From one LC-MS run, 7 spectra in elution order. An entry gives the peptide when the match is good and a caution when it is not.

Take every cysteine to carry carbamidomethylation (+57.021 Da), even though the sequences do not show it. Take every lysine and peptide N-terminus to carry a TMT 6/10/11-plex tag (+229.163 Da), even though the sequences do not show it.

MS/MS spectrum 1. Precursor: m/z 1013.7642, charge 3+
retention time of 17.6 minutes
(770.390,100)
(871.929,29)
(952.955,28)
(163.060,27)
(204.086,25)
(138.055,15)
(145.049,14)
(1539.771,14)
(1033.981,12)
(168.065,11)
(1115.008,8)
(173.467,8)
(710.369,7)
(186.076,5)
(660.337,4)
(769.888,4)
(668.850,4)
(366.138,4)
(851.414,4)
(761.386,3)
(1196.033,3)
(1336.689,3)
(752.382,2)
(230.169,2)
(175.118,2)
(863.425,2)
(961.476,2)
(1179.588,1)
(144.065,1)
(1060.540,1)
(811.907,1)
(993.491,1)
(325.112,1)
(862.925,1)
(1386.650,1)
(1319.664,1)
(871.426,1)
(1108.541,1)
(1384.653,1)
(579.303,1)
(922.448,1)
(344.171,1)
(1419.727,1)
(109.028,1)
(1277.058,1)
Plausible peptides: {"N(+1702.58)ASNAAFAWR": "strong, 90%"}
Theoretical neutral mass: 3038.2700 Da; Protein match: Putative FAD binding protein (CTHT_0046740, G0S9Q6); Observed mass: 3038.271 Da
Annotated peaks: 175.118 = y1, 579.303 = y4, 922.448 = y8, 993.491 = y9, 344.171 = y2-NH3, 138.055 = oxonium HexNAc fragment, 144.065 = oxonium HexNAc fragment, 168.065 = oxonium HexNAc-2H2O, 186.076 = oxonium HexNAc-H2O, 204.086 = oxonium HexNAc, 366.138 = oxonium HexHexNAc, 668.850 = Y0++, 770.390 = Y1++, 871.929 = Y2++, 952.955 = Y3++, 1033.981 = Y4++, 1115.008 = Y5++, 1336.689 = Y0, 1539.771 = Y1, 230.169 = tag ion

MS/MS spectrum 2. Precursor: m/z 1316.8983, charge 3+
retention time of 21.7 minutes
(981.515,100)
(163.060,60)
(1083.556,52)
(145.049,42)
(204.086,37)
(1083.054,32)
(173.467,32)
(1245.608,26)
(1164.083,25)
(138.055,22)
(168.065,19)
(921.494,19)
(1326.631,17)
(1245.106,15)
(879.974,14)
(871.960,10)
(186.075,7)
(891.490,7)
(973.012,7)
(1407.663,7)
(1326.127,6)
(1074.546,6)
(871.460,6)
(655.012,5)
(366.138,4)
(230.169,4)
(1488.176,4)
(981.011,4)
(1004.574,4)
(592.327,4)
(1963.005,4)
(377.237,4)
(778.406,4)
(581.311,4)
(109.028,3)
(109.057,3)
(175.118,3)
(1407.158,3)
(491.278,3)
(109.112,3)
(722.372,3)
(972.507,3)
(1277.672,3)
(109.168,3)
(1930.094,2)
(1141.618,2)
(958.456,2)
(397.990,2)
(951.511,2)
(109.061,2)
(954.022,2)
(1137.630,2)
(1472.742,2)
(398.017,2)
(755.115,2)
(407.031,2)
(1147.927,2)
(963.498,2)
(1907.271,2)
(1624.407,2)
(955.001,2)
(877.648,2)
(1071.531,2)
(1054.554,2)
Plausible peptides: {"FNTWLLHNETVR with an N-glycan of about 2189 Da, composition not settled, taking the precursor as the M+1 isotope peak": "strong, 90%"}
Observed mass: 3947.673 Da
Annotated peaks: 175.118 = y1, 377.237 = b1, 491.278 = b2, 592.327 = b3, 778.406 = b4, 891.490 = b5, 1004.574 = b6, 138.055 = oxonium HexNAc fragment, 168.065 = oxonium HexNAc-2H2O, 186.075 = oxonium HexNAc-H2O, 204.086 = oxonium HexNAc, 366.138 = oxonium HexHexNAc, 722.372 = Y2+++, 879.974 = Y0++, 981.515 = Y1++, 1083.054 = Y2++, 1164.083 = Y3++, 1245.106 = Y4++, 1326.127 = Y5++, 230.169 = tag ion, 1083.556 = Y2++ isotope, 1245.608 = Y4++ isotope, 1326.631 = Y5++ isotope

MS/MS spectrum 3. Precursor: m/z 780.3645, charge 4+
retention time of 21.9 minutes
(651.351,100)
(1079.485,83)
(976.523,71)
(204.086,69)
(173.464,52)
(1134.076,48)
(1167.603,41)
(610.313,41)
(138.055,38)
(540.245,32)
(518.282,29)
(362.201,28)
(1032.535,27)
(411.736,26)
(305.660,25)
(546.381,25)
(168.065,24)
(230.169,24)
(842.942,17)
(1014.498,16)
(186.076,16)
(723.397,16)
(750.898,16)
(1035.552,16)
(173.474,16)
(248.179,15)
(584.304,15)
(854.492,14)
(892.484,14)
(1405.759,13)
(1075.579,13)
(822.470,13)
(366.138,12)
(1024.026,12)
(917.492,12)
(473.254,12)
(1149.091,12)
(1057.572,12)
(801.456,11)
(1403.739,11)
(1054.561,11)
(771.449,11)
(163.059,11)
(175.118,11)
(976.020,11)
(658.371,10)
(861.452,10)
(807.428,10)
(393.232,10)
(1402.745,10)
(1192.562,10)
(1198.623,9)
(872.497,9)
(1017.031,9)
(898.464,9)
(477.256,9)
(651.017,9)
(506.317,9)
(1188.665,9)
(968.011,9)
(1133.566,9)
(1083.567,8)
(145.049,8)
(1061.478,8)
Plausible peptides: {"NSLN(+1054.37)ITLPCKDDSE": "strong, 90%"}
Theoretical neutral mass: 3117.4311 Da; Protein match: Uncharacterized protein (CTHT_0003710, G0RZP6); Observed mass: 3117.429 Da
Annotated peaks: 1079.485 = y7, 540.245 = y7++, 1192.562 = y8, 658.371 = b4, 771.449 = b5, 872.497 = b6, 1061.478 = y7-H2O, 854.492 = b6-H2O, 138.055 = oxonium HexNAc fragment, 168.065 = oxonium HexNAc-2H2O, 186.076 = oxonium HexNAc-H2O, 204.086 = oxonium HexNAc, 366.138 = oxonium HexHexNAc, 1032.535 = Y0++, 1134.076 = Y1++, 230.169 = tag ion

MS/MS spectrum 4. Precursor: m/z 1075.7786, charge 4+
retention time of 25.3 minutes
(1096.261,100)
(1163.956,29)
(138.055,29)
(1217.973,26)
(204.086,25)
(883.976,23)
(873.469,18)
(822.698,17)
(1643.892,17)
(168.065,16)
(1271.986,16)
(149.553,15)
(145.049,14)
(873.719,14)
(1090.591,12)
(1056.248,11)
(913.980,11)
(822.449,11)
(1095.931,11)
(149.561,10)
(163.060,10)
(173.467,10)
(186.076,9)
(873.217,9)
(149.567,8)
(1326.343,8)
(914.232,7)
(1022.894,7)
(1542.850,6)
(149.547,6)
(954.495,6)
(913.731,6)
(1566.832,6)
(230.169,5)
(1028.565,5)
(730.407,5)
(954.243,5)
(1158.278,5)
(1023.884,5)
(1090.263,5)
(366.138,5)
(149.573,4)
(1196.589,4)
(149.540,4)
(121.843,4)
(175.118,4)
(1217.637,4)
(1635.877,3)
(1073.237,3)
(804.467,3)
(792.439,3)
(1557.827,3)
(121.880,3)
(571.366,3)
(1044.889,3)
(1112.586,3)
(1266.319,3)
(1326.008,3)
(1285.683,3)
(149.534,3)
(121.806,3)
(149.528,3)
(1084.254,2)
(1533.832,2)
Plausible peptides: no peptide assigned
Observed mass: 4299.085 Da

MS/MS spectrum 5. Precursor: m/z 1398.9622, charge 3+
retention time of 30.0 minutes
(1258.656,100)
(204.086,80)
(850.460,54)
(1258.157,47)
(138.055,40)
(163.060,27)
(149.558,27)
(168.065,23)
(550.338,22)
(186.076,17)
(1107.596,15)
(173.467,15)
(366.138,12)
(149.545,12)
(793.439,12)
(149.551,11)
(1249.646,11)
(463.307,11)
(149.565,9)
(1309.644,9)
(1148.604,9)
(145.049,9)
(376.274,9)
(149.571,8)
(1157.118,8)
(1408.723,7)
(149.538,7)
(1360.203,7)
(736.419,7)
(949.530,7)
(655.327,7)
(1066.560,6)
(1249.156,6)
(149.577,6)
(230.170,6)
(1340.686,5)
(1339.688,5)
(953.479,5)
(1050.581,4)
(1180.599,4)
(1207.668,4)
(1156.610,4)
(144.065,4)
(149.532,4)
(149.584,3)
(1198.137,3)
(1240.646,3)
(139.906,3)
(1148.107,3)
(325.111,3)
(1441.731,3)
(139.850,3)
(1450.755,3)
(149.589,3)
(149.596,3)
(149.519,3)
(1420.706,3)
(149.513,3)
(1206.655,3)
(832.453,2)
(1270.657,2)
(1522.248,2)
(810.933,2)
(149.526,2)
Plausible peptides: {"NATSFLNEVGTVGGWSSK with an N-glycan of about 1882 Da, composition not settled, taking the precursor as the M+1 isotope peak": "strong, 90%"}
Observed mass: 4193.865 Da
Annotated peaks: 376.274 = y1, 463.307 = y2, 550.338 = y3, 736.419 = y4, 793.439 = y5, 850.460 = y6, 949.530 = y7, 1050.581 = y8, 1107.596 = y9, 1206.655 = y10, 832.453 = y6-H2O, 138.055 = oxonium HexNAc fragment, 144.065 = oxonium HexNAc fragment, 168.065 = oxonium HexNAc-2H2O, 186.076 = oxonium HexNAc-H2O, 204.086 = oxonium HexNAc, 366.138 = oxonium HexHexNAc, 1156.610 = Y0++, 1258.157 = Y1++, 230.170 = tag ion, 1157.118 = Y0++ isotope, 1258.656 = Y1++ isotope

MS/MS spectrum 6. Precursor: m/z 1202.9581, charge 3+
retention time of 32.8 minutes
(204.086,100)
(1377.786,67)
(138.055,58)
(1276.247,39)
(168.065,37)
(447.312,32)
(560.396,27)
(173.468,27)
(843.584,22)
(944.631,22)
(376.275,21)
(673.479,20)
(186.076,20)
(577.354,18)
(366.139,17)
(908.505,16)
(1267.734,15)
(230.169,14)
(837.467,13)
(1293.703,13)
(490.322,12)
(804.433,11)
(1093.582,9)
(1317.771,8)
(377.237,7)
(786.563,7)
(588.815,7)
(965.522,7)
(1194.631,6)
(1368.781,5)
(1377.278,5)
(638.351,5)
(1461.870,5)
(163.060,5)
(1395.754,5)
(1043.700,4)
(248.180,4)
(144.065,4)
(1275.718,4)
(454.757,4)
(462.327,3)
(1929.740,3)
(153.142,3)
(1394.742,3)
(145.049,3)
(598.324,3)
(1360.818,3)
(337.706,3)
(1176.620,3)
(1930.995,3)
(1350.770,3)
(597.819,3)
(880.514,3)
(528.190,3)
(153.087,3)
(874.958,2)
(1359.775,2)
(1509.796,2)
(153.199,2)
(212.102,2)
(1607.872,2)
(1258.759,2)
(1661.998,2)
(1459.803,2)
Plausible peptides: {"FISPYAGQTVTN(+1054.37)VTGLLIAK selected as M+1": "strong, 90%"}
Theoretical neutral mass: 3604.8527 Da; Protein match: Endonuclease/exonuclease/phosphatase domain-containing protein (CTHT_0064350, G0SEN2); Observed mass: 3605.852 Da (M+1 peak)
Annotated peaks: 376.275 = y1, 447.312 = y2, 560.396 = y3, 673.479 = y4, 786.563 = y5, 843.584 = y6, 944.631 = y7, 1043.700 = y8, 377.237 = b1, 490.322 = b2, 577.354 = b3, 837.467 = b5, 908.505 = b6, 965.522 = b7, 1093.582 = b8, 1194.631 = b9, 1293.703 = b10, 1394.742 = b11, 1607.872 = b13, 1176.620 = b9-H2O, 462.327 = a2, 880.514 = a6, 138.055 = oxonium HexNAc fragment, 144.065 = oxonium HexNAc fragment, 168.065 = oxonium HexNAc-2H2O, 186.076 = oxonium HexNAc-H2O, 204.086 = oxonium HexNAc, 366.139 = oxonium HexHexNAc, 528.190 = oxonium Hex2HexNAc, 1276.247 = Y0++, 1377.786 = Y1++, 230.169 = tag ion, 1395.754 = b11 isotope

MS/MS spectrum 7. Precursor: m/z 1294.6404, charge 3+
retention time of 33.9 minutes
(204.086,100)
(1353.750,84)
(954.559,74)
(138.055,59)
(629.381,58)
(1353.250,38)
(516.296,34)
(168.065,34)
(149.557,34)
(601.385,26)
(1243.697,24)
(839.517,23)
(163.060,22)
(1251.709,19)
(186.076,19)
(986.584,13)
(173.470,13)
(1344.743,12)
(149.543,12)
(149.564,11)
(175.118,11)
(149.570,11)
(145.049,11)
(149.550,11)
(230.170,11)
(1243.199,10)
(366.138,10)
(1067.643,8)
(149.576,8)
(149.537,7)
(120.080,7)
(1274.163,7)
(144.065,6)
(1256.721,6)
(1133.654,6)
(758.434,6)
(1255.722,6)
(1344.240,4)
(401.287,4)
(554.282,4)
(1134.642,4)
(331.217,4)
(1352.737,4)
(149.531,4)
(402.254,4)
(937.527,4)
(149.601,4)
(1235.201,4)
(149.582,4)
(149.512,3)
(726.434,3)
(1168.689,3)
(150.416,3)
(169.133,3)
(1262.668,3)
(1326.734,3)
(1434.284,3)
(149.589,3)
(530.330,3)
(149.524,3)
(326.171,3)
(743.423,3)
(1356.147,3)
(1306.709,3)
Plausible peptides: {"TANIPIFFN(+1378.48)STIPVEVELIR selected as M+1": "strong, 90%"}
Theoretical neutral mass: 3879.8853 Da; Protein match: Nucleoporin POM152 (POM152, G0SB44); Observed mass: 3880.899 Da (M+1 peak)
Annotated peaks: 175.118 = y1, 401.287 = y3, 530.330 = y4, 758.434 = y6, 954.559 = y8, 1067.643 = y9, 1168.689 = y10, 1255.722 = y11, 937.527 = y16++, 331.217 = b1, 402.254 = b2, 516.296 = b3, 629.381 = b4, 726.434 = b5, 839.517 = b6, 986.584 = b7, 1133.654 = b8, 1352.737 = y12-NH3, 601.385 = a4, 138.055 = oxonium HexNAc fragment, 144.065 = oxonium HexNAc fragment, 168.065 = oxonium HexNAc-2H2O, 186.076 = oxonium HexNAc-H2O, 204.086 = oxonium HexNAc, 366.138 = oxonium HexHexNAc, 1251.709 = Y0++, 1353.250 = Y1++, 326.171 = internal PVE, 554.282 = internal PVEVE, 120.080 = Imm-F, 230.170 = tag ion, 1256.721 = y11 isotope, 1353.750 = Y1++ isotope

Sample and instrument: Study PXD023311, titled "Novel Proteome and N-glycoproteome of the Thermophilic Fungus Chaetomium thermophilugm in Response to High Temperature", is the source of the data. The sample is from Thermochaetoides thermophila. Digestion: trypsin. Instrument and fragmentation method: Q Exactive Plus, HCD.